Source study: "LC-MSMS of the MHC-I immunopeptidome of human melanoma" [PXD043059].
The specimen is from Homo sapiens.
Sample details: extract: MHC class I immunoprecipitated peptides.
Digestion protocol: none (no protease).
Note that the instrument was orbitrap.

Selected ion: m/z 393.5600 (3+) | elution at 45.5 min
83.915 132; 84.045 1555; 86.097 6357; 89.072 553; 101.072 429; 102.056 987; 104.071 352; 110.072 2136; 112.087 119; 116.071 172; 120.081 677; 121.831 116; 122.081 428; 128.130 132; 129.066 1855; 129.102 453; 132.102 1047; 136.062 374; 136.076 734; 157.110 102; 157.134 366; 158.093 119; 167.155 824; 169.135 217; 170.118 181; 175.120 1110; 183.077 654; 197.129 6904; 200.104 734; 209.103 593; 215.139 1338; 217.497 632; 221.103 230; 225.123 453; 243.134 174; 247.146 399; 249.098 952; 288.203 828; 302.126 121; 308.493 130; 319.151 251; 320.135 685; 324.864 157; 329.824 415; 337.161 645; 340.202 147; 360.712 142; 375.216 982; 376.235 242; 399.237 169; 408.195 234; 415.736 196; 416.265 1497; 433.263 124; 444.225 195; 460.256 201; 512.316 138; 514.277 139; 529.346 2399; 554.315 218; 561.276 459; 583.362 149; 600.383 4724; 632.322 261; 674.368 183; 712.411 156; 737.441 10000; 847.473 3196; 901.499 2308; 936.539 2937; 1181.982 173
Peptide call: EIAQHALQLR, 99%
Modifications: none | Calculated monoisotopic mass: 1177.6568 Da | Explained intensity: 59% | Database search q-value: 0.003 | Neutral mass: 1177.658 Da
Fragment ions: 175.120 (y1), 288.203 (y2), 416.265 (y3), 529.346 (y4), 600.383 (y5), 737.441 (y6), 936.539 (y8), 243.134 (b2), 157.110 (y1-H2O), 158.093 (y1-NH3), 399.237 (y3-NH3), 512.316 (y4-NH3), 583.362 (y5-NH3), 360.712 (y6-NH3++), 460.256 (y8-NH3++), 225.123 (b2-H2O), 561.276 (b5-H2O), 632.322 (b6-H2O), 102.056 (a1), 215.139 (a2), 200.104 (AQ internal), 209.103 (HA internal), 337.161 (AQH internal), 84.045 (E-H2O immonium), 86.097 (L/I immonium), 101.072 (Q immonium), 110.072 (H immonium), 112.087 (R-NH3 immonium)